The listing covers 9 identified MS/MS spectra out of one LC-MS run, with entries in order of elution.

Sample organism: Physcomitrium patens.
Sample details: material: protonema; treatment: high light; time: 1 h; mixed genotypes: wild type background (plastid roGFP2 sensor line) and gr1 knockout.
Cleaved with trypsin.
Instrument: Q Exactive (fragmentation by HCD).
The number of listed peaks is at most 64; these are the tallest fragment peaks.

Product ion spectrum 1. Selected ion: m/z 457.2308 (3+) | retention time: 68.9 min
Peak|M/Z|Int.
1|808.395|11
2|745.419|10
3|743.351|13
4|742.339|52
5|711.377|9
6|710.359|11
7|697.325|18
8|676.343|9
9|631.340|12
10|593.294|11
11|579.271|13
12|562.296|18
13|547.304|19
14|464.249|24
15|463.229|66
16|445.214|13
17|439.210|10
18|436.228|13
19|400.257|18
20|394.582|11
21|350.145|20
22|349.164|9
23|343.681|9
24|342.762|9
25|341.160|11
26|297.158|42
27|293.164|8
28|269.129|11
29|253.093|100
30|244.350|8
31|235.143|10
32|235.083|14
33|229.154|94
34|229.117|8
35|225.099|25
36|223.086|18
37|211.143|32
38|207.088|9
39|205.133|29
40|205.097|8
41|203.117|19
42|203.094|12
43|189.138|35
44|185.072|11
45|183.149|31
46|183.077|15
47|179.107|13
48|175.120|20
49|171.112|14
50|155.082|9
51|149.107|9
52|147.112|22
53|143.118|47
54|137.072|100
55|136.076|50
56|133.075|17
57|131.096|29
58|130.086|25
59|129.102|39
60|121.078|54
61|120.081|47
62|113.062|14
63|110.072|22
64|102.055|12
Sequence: DHPLVNTEM[Oxidation]GIK
Match probability: 99%
Backbone bonds with an ion: 8 of 11
Fragment matches: {"102.055": "Imm-E", "110.072": "Imm-H", "129.102": "y1-H2O", "130.086": "y1-NH3", "147.112": "y1", "225.099": "a2", "235.083": "b2-H2O", "253.093": "b2", "350.145": "b3", "400.257": "y4-CH4SO", "445.214": "b4-H2O", "463.229": "b4", "464.249": "y4", "562.296": "b5", "593.294": "y5", "676.343": "b6"}

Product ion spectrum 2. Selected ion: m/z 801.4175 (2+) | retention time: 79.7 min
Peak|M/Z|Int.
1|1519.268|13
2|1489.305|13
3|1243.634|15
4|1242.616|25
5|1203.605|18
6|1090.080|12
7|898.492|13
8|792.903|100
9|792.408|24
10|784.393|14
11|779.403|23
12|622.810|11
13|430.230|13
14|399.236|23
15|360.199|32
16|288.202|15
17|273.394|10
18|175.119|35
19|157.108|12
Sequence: RLESIGLENTEANR
Match probability: 90%
Backbone bonds with an ion: 4 of 13
Fragment matches: {"157.108": "y1-H2O", "175.119": "y1", "360.199": "y3", "399.236": "b3", "792.408": "parent-H2O++", "792.903": "parent-NH3++", "898.492": "b8", "1203.605": "y11", "1242.616": "b11"}

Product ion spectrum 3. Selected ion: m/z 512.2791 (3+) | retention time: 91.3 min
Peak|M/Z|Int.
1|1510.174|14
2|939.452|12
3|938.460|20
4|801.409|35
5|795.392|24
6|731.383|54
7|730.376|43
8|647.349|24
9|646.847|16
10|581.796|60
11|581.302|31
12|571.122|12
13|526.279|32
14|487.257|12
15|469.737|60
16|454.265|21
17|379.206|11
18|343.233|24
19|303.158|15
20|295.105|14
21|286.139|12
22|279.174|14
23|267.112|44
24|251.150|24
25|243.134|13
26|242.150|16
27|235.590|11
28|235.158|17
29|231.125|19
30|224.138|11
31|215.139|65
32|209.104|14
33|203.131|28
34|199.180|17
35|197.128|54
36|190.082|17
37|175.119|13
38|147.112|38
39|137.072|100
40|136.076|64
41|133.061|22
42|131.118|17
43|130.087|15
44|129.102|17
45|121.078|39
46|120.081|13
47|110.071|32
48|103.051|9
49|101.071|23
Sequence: ELIQLHASGDQPVK
Match probability: 99%
Backbone bonds with an ion: 7 of 13
Fragment matches: {"101.071": "Imm-Q", "110.071": "Imm-H", "129.102": "y1-H2O", "130.087": "y1-NH3", "147.112": "y1", "215.139": "a2", "243.134": "b2", "343.233": "y3", "379.206": "int QLH", "454.265": "y4-NH3", "469.737": "y9++", "526.279": "y10++", "581.302": "y11-H2O++", "581.796": "y11-NH3++", "646.847": "y12++", "647.349": "y12++ isotope", "730.376": "y7", "801.409": "y8", "938.460": "y9"}

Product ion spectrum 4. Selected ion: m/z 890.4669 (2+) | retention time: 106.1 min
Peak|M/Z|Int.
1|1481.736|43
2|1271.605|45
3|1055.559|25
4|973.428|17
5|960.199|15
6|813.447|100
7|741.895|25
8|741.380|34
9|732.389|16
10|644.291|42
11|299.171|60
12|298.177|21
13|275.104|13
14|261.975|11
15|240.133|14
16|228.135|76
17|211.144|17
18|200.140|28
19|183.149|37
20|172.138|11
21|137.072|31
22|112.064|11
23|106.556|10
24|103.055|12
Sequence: NLAPISEGGGAPPQGSLSK
Match probability: 90%
Backbone bonds with an ion: 5 of 18
Fragment matches: {"183.149": "int PI-CO", "200.140": "a2", "211.144": "int PI", "228.135": "b2", "298.177": "int PIS", "299.171": "b3", "732.389": "y16-H2O++", "741.380": "y16++", "813.447": "y8", "1055.559": "y12", "1271.605": "y14", "1481.736": "y16"}

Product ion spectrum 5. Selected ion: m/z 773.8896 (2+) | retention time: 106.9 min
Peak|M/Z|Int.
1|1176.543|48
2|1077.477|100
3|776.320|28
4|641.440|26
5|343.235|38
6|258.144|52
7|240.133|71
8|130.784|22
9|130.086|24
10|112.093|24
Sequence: VSAIVSTLDNDEQR
Match probability: 90%
Backbone bonds with an ion: 4 of 13
Fragment matches: {"240.133": "b3-H2O", "258.144": "b3", "776.320": "y6", "1077.477": "y9", "1176.543": "y10"}

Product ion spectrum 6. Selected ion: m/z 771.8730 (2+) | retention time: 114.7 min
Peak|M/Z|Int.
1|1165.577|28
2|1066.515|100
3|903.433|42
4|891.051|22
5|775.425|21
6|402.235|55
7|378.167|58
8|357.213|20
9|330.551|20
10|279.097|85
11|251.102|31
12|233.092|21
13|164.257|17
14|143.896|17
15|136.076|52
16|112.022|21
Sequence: YDVVYDTVGEGPTK
Match probability: 90%
Backbone bonds with an ion: 5 of 13
Fragment matches: {"136.076": "Imm-Y", "251.102": "a2", "279.097": "b2", "378.167": "b3", "402.235": "y4", "903.433": "y9", "1066.515": "y10", "1165.577": "y11"}

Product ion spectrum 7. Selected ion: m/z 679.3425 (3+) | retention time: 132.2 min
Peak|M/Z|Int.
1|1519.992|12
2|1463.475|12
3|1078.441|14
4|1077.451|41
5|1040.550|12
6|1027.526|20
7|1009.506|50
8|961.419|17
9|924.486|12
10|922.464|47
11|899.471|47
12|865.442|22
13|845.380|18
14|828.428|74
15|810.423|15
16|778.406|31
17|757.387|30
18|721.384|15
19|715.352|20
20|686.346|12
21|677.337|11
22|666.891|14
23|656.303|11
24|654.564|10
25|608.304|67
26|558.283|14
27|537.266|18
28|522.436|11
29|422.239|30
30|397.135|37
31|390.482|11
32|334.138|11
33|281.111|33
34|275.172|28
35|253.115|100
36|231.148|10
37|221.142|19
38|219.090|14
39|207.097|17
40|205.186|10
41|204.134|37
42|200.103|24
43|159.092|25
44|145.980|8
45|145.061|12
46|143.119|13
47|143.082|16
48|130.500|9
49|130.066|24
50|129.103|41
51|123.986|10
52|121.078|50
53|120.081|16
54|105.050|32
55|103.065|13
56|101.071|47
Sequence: KLEEWAAAQSGSGIADFAGK
Match probability: 99%
Backbone bonds with an ion: 14 of 19
Fragment matches: {"101.071": "Imm-Q", "120.081": "Imm-F", "129.103": "y1-H2O", "143.082": "int AA", "145.061": "int SG", "159.092": "Imm-W", "200.103": "int AQ", "204.134": "y2", "275.172": "y3", "334.138": "int ADF", "422.239": "y4", "537.266": "y5", "608.304": "y6", "686.346": "b5", "721.384": "y7", "757.387": "b6", "778.406": "y8", "810.423": "b7-H2O", "828.428": "b7", "865.442": "y9", "899.471": "b8", "922.464": "y10", "1009.506": "y11", "1027.526": "b9"}

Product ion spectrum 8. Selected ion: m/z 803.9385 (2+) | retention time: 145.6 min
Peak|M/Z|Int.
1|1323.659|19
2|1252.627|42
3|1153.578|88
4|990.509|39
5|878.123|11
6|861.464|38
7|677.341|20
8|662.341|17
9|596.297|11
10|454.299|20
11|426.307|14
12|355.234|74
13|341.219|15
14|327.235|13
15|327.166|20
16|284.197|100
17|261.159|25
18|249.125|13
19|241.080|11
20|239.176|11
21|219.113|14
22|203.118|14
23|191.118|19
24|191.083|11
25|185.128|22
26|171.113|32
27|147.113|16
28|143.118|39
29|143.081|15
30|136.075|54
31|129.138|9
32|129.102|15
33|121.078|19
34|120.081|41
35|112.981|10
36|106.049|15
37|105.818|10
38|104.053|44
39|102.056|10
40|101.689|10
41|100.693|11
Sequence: GILAVYEALSEEGKK
Match probability: 99%
Backbone bonds with an ion: 8 of 14
Fragment matches: {"102.056": "Imm-E", "129.102": "y1-H2O", "136.075": "Imm-Y", "143.118": "a2", "147.113": "y1", "171.113": "b2", "185.128": "int LA", "284.197": "b3", "327.235": "a4", "355.234": "b4", "426.307": "a5", "454.299": "b5", "662.341": "y12++", "677.341": "y6", "861.464": "y8", "990.509": "y9", "1153.578": "y10", "1252.627": "y11", "1323.659": "y12"}

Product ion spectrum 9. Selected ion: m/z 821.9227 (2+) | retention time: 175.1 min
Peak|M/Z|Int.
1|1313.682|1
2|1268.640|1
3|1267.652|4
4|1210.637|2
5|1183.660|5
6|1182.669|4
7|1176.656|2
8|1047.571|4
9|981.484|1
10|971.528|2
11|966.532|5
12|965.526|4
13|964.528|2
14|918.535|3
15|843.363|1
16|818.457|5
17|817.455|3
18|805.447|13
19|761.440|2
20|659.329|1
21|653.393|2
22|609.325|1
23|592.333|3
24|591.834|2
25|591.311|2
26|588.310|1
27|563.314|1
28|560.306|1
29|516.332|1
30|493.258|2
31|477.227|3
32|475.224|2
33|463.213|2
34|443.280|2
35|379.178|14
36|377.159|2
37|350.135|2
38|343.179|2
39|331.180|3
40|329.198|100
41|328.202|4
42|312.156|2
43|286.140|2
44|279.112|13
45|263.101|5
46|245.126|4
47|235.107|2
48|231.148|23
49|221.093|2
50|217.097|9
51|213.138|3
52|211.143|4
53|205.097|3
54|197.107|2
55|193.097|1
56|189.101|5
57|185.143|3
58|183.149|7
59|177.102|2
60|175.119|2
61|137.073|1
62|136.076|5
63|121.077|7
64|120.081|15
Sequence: FDLGYEIPVDYLAK
Match probability: 99%
Backbone bonds with an ion: 7 of 13
Fragment matches: {"120.081": "Imm-F", "136.076": "Imm-Y", "235.107": "a2", "263.101": "b2", "591.311": "y5-H2O", "609.325": "y5", "805.447": "y7", "918.535": "y8", "1047.571": "y9", "1210.637": "y10", "1267.652": "y11"}